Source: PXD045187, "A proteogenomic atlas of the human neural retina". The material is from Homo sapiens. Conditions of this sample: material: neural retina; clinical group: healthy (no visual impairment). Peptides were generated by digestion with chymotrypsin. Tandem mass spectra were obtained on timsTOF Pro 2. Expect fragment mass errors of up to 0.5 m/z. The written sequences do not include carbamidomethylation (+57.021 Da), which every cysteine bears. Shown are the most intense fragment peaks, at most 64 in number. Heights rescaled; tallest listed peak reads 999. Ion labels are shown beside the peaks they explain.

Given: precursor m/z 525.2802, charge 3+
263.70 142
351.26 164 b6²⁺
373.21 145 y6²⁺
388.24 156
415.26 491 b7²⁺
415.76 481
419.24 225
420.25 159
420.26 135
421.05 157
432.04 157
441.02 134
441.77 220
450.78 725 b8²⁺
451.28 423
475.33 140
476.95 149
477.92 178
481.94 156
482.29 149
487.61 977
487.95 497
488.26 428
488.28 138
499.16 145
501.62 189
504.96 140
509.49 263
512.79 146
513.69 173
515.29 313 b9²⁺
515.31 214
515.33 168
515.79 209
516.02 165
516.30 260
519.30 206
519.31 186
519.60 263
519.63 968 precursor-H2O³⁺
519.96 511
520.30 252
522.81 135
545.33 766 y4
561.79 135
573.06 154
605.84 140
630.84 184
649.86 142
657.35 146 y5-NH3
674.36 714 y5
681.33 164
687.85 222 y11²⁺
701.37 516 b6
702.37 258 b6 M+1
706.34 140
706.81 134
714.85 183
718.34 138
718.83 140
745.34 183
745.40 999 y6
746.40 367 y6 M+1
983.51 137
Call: AKRESEKAEQERL
Match probability: 0.99
Mods: none | Chemical formula: C64H112N22O24 | Error: -2.0 ppm | Explained intensity: 39% | Bond coverage: 5 of 12 | Protein: Isoform 2 of Epidermal growth factor receptor substrate 15-like 1 (EPS15L1, Q9UBC2-2) | Location: 873-885 | Neutral mass: 1572.819 Da | Order not shown by the fragments: A1-K2, R3-E6, Q10-L13